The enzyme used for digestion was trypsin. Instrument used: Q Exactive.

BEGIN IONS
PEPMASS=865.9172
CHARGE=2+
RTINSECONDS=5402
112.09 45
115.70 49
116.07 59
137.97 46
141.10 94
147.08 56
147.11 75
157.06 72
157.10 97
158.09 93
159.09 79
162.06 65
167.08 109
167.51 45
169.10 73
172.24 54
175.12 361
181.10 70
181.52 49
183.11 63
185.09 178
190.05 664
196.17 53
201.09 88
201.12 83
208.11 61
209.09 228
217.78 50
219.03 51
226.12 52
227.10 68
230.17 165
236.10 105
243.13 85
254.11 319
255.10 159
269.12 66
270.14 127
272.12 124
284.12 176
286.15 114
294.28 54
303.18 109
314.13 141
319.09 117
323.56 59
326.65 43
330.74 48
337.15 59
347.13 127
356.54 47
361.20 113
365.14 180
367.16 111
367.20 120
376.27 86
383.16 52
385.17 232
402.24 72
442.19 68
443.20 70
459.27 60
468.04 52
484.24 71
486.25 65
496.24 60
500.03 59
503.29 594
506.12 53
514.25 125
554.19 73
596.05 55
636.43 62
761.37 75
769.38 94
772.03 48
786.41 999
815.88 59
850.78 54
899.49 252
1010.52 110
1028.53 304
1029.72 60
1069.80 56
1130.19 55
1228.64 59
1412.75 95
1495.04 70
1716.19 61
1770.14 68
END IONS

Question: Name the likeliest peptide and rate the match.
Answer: [Acetyl]-M[Oxidation]EPSSLELPADTVQR [99%]

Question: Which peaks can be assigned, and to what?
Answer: y1 (175.12) | y2 (303.18) | y3 (402.24) | y4 (503.29) | y7 (786.41) | y8 (899.49) | y9 (1028.53) | y11 (1228.64) | y13 (1412.75) | b1 (190.05) | b2 (319.09) | y1-NH3 (158.09) | y2-NH3 (286.15) | y7-NH3 (769.38) | y9-H2O (1010.52) | b2-CH4SO (255.10) | a1 (162.06) | int(PSS-H2O) (254.11) | int(PSS) (272.12) | int(PAD) (284.12) | int(EPS) (314.13) | int(PADT) (385.17) | int(PADTV) (484.24) | int(PSSLE) (514.25) | immonium R-NH3 (112.09)

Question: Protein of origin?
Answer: Kynureninase (KYNU, Q16719), residues 1 to 15.

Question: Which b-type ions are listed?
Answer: b1 and b2.